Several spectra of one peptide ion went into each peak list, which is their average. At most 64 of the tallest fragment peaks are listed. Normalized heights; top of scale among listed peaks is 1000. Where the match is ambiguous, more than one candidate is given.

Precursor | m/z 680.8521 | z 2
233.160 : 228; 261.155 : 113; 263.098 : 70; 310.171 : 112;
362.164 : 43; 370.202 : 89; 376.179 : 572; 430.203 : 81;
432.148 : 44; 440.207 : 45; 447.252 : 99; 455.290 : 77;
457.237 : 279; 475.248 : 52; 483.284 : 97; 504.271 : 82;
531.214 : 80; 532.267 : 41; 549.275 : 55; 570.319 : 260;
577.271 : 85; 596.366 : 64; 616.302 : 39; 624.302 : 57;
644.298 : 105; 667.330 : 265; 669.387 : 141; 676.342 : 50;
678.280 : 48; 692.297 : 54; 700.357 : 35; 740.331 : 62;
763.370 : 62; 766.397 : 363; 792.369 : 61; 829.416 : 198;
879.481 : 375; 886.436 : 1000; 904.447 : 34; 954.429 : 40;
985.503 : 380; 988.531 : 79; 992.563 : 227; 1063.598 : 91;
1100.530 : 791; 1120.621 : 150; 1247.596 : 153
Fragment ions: 310.171 [y2 +YK] | 457.237 [y3 +F] | 570.319 [y4 +L] | 669.387 [y5 +V] | 829.416 [y6 +C(+57.02)] | 886.436 [y7 +G] | 985.503 [y8 +V] | 1100.530 [y9 +D] | 1247.596 [y10 +F] | 624.302 [y10(2+)] | 261.155 [b2 +LF] | 376.179 [b3 +D] | 475.248 [b4 +V] | 532.267 [b5 +G] | 692.297 [b6 +C(+57.02)] | 904.447 [b8 +VL] | 440.207 [y3-NH3] | 233.160 [a2] | 447.252 [a4] | 504.271 [a5] | 263.098 [FD internal] | 362.164 [FDV internal] | 430.203 [GC(+57.02)VL internal] | 432.148 [DVGC(+57.02) internal]
Proposed peptides:
  LFDVGC(+57.02)VLFYK, 0.99
Mods: carbamidomethylation on C6
Formula: C66H97N13O16S
Monoisotopic mass: 1359.6897 Da
Order not shown by the fragments: Y10-K11

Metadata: The sample was obtained from Zea mays. Fragmented using CID.